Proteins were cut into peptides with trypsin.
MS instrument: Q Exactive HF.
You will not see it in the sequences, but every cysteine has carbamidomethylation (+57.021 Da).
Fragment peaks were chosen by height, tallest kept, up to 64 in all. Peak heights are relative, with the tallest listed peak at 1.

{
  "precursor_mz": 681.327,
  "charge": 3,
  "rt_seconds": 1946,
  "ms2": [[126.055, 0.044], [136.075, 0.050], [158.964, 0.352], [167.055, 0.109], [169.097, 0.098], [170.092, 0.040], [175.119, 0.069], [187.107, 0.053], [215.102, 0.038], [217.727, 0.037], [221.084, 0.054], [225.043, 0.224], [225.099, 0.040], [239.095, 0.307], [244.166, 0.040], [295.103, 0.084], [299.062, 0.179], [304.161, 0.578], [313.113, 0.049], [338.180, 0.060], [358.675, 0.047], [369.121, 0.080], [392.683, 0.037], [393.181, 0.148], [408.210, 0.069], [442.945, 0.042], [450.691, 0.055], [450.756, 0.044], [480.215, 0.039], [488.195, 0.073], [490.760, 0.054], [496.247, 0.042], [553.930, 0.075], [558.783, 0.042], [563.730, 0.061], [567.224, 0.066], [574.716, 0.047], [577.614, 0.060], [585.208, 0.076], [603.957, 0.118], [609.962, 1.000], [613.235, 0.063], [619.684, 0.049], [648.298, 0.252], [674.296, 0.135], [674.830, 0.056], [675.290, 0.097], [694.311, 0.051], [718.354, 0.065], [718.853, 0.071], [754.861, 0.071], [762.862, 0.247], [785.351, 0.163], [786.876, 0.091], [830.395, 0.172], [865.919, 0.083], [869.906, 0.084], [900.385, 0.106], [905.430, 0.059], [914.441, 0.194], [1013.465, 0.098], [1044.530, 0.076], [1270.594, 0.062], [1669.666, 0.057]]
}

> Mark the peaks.
y1 = 175.119; a2 = 187.107; b2 = 215.102; y2 = 304.161; y7++ = 393.181; y8++ = 450.691; y16+++ = 577.614; y17+++ = 609.962; y6 = 648.298; y12++ = 674.830; b7 = 694.311; y13++ = 718.354; y13++ iso1 = 718.853; y7 = 785.351; y14++ = 786.876; y15++ = 830.395; y16++ = 865.919; b17++ = 869.906; y8 = 900.385; y17-H2O++ = 905.430; y17++ = 914.441; y9 = 1013.465

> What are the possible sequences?
VDPASHSVHVIDHATGDER
Confidence in the match: almost certain, 99%